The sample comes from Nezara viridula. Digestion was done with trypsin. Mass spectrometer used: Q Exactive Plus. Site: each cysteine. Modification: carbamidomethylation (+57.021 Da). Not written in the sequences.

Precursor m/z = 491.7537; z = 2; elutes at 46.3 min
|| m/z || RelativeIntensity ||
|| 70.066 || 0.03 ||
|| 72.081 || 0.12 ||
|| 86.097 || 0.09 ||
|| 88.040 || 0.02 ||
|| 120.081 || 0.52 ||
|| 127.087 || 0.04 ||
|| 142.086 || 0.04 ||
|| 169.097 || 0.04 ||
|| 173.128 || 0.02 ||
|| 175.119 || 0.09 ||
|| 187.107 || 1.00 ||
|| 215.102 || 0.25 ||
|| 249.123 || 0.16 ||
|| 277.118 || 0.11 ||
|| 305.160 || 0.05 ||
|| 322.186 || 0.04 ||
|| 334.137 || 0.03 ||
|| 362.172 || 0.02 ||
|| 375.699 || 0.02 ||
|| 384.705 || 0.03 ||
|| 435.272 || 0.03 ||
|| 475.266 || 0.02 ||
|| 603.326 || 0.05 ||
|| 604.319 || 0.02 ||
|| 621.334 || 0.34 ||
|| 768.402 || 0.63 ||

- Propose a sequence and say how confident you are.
  DVFEGLFR (99%)

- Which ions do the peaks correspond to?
  72.081 -> immonium V, 86.097 -> immonium L/I, 88.040 -> a1, 120.081 -> immonium F, 175.119 -> y1, 187.107 -> a2, 215.102 -> b2, 249.123 -> int(FE-CO), 277.118 -> int(FE), 305.160 -> y2-NH3, 322.186 -> y2, 334.137 -> int(FEG), 362.172 -> b3, 375.699 -> y6-H2O^2+, 384.705 -> y6^2+, 435.272 -> y3, 475.266 -> y4-NH3, 603.326 -> y5-H2O, 621.334 -> y5, 768.402 -> y6